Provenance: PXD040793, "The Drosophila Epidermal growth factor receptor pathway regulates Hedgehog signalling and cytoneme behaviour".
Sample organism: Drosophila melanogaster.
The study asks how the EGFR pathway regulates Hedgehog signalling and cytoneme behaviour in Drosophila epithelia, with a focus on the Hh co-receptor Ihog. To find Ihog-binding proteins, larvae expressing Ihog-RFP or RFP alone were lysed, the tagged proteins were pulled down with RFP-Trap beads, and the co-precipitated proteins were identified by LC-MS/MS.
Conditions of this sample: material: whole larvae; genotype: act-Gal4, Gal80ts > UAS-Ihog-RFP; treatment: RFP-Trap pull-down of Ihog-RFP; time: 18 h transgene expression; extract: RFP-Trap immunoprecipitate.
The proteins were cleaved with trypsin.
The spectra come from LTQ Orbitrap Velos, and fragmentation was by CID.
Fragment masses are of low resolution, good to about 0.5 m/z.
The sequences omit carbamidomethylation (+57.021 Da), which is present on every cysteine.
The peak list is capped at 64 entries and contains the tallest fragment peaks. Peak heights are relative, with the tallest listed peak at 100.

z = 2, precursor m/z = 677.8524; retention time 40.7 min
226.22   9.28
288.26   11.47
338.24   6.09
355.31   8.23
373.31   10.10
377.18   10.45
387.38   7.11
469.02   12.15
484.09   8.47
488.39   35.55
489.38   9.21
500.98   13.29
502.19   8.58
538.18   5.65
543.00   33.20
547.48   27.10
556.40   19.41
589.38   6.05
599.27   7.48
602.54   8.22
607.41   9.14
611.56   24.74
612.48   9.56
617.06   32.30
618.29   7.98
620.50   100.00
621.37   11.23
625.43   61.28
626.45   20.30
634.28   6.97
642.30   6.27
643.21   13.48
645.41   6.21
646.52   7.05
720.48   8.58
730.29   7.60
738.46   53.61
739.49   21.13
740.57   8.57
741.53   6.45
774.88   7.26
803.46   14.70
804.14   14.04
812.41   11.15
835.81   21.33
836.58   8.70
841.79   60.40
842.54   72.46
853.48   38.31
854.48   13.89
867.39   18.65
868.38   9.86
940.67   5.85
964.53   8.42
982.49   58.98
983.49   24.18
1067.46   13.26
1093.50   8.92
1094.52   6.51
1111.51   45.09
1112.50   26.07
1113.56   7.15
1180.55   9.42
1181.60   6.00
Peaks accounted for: y2 288.26, y3 387.38, y4 488.39, y5 625.43, y6 738.46, y7 853.48, y8 982.49, y9 1111.51, y9^2 556.40, y10^2 620.50, b3 373.31, b4 502.19, b6 730.29, b7 867.39, b9 1067.46, b10 1180.55, y5-H2O 607.41, y6-H2O 720.48, y8-H2O 964.53, y9-H2O^2 547.48, b2-H2O 226.22, b3-H2O 355.31, b5-H2O 599.27, y4 isotope 489.38, y5 isotope 626.45, y6 isotope 739.49, y7 isotope 854.48, b7 isotope 868.38, y8 isotope 983.49, y9 isotope 1112.50, b10 isotope 1181.60
Sequence: DKEEDLHTVLR - 0.99
PTMs: none
Molecular formula: C57H95N17O21
Precursor mass error: +1.0 ppm
Intensity explained: 59%
Bond coverage: 10 of 10
Order not fixed by the main ion series: none